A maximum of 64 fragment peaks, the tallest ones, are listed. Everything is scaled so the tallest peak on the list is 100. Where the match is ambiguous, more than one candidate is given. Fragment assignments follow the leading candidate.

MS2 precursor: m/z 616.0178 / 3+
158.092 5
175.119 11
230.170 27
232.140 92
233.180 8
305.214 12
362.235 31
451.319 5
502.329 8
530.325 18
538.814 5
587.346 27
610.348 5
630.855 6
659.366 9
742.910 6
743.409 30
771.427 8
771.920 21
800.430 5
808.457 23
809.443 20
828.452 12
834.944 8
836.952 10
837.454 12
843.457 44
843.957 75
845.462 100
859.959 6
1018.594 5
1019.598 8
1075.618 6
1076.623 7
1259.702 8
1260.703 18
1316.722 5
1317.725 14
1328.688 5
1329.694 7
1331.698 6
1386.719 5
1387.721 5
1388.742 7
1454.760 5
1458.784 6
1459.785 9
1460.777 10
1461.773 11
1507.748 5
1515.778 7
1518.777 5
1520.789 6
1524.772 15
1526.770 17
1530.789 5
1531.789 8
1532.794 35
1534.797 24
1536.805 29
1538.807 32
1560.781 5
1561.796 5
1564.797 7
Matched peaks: -
Interpretation: none found

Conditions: The analysed material came from Homo sapiens. The sample was digested using trypsin. These are HCD spectra acquired on Orbitrap Exploris 480.